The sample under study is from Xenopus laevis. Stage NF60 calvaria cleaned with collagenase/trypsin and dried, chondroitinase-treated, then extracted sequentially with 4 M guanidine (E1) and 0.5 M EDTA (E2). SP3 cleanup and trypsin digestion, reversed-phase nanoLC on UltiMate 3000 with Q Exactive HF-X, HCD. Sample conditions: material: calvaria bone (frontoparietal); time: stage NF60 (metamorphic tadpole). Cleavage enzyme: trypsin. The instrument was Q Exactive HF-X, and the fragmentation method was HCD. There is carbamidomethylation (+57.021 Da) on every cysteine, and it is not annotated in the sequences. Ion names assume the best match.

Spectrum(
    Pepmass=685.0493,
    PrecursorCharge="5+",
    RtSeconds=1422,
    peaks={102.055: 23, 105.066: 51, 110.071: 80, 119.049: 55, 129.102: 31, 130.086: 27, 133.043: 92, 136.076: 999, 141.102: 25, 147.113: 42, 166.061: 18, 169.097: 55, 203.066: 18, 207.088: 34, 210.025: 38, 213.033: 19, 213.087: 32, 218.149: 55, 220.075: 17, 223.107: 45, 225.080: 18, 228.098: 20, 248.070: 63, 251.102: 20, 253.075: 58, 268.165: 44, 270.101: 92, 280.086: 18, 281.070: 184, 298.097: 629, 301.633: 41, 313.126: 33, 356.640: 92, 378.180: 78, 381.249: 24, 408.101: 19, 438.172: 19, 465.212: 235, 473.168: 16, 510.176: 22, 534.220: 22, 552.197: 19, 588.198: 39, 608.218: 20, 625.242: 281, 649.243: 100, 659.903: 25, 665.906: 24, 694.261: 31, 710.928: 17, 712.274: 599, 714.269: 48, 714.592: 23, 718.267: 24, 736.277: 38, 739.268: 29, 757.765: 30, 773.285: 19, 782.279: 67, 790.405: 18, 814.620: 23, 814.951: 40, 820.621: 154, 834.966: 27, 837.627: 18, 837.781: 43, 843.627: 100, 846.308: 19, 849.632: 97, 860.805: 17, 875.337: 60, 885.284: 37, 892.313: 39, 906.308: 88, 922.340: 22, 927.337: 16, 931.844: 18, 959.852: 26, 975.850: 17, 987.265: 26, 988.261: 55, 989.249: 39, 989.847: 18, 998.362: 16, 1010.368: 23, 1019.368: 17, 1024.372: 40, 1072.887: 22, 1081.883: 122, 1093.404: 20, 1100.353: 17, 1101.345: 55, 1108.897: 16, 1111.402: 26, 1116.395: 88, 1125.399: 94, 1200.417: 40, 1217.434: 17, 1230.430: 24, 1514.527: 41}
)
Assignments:
102.055: imm E
110.071: imm H
129.102: y1-H2O+
130.086: y1-NH3+
133.043: a1+
136.076: imm Y
147.113: y1+
203.066: int(DS)
213.087: int(PD)
218.149: y2+
220.075: int(SC-CO)
223.107: int(SY-CO)
248.070: int(SC)
251.102: int(SY)
270.101: a2+
280.086: b2-H2O+
298.097: b2+
313.126: y5++
356.640: y6++
378.180: y3+
408.101: int(CSC)
438.172: y7++
465.212: y4+
473.168: int(PDME)
510.176: b4+
534.220: int(PSYGE)
588.198: int(PDMED)
608.218: y5-NH3+
625.242: y5+
649.243: int(PSYGED)
665.906: b16+++
694.261: y6-H2O+
712.274: y6+
739.268: b18+++
757.765: b12++
782.279: b19+++
820.621: b20+++
837.781: b13++
846.308: y21+++
849.632: b21+++
875.337: y7+
885.284: b7+
906.308: b14++
989.847: b16-NH3++
1019.368: y17-NH3++
1230.430: b20++
1514.527: b12+
Peptide: CHPDMEDGCQHFCHPSYGEDSYSCSCAK, probability 99%
Theoretical neutral mass: 3420.2093 Da; Matched intensity: 70%; Bond coverage: 17 of 27; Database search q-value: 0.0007; Protein: Vitamin K-dependent protein Z (proz.L, A0A1L8HH14); Protein positions: 129-156; Protein's organism: Xenopus laevis; Residues the ladder does not order: C1-H2, P3-D4, M5-D7, G8-F12, P15-S16, Y17-G18